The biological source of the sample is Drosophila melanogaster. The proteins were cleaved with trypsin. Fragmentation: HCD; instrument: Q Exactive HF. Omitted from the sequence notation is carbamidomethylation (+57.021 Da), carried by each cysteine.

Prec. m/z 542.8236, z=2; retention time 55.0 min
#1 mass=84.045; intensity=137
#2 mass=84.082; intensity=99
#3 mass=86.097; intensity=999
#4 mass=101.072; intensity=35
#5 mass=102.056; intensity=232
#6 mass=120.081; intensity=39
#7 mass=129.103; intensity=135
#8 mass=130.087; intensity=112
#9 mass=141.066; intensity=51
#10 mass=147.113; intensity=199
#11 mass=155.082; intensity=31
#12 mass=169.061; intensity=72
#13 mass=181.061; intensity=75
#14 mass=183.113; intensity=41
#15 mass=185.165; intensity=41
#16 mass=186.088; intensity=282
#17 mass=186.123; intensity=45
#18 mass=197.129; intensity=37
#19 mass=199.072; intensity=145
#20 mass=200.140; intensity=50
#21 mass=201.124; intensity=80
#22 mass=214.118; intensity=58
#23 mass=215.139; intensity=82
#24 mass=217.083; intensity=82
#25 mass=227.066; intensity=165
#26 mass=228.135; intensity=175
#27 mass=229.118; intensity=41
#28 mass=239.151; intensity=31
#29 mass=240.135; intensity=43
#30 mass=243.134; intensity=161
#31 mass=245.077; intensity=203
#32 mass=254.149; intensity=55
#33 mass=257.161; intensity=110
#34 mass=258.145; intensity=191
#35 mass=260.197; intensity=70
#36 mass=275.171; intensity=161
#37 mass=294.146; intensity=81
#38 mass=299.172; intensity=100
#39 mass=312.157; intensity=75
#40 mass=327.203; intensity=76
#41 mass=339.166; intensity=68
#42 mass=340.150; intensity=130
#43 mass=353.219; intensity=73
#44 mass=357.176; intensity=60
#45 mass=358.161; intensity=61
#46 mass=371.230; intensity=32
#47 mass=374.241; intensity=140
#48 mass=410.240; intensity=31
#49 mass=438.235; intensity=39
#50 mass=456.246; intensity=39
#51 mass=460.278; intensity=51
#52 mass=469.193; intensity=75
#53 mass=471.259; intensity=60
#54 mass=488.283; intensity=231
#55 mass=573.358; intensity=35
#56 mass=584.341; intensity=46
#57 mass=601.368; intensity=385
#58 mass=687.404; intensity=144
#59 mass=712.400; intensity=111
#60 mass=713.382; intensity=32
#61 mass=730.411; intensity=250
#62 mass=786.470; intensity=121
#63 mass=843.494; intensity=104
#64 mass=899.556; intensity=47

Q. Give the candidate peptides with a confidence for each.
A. ANLVNLAELK (99%)

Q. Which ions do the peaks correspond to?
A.
| m/z | ion |
|---|---|
| 84.045 | immonium E-H2O |
| 84.082 | immonium K-NH3 |
| 86.097 | immonium L/I |
| 102.056 | immonium E |
| 129.103 | y1-H2O |
| 130.087 | y1-NH3 |
| 147.113 | y1 |
| 169.061 | b2-NH3 |
| 186.088 | b2 |
| 260.197 | y2 |
| 299.172 | b3 |
| 327.203 | NLV internal |
| 371.230 | y3-H2O |
| 460.278 | y4 |
| 573.358 | y5 |
| 687.404 | y6 |
| 786.470 | y7 |
| 899.556 | y8 |

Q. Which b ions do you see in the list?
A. b2 and b3.

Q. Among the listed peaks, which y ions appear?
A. y1, y2, y4, y5, y6, y7 and y8.

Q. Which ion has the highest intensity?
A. m/z 86.097: immonium L/I, the immonium ion of leucine or isoleucine.